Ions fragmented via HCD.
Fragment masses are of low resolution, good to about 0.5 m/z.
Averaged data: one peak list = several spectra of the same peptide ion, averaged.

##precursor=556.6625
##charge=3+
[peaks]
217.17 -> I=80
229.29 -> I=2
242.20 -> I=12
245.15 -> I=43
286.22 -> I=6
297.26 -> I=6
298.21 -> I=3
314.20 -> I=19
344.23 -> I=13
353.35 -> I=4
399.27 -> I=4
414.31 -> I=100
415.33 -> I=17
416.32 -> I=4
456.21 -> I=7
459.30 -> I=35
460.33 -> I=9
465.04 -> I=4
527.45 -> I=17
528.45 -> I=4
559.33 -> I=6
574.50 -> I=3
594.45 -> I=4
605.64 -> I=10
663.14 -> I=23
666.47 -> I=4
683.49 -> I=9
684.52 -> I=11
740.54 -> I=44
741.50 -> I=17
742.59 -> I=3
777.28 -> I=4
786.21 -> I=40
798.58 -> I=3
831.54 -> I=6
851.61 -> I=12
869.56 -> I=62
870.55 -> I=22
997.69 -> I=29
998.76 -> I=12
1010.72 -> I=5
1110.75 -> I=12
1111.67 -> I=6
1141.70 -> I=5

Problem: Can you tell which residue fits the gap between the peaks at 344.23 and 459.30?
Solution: Gap of 115.07 observed, consistent with residue mass 115.03 for aspartate (D).

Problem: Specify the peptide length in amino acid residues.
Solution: 16 residues long.

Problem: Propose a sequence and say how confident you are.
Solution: PFVDVLKEGGVLPGIK 0.99

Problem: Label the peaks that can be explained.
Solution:
- a2+, 217.17
- y2-H2O+, 242.20
- b2+, 245.15
- b3+, 344.23
- y4+, 414.31
- y4+ isotope, 415.33
- b4+, 459.30
- b4+ isotope, 460.33
- b8++, 465.04
- y5+, 527.45
- y5+ isotope, 528.45
- y12++, 605.64
- y13++, 663.14
- y7-NH3+, 666.47
- y7+, 683.49
- y8+, 740.54
- y8+ isotope, 741.50
- y15++, 786.21
- y9+, 869.56
- y9+ isotope, 870.55
- y10+, 997.69
- y10+ isotope, 998.76
- y11+, 1110.75
- y11+ isotope, 1111.67
- b11+, 1141.70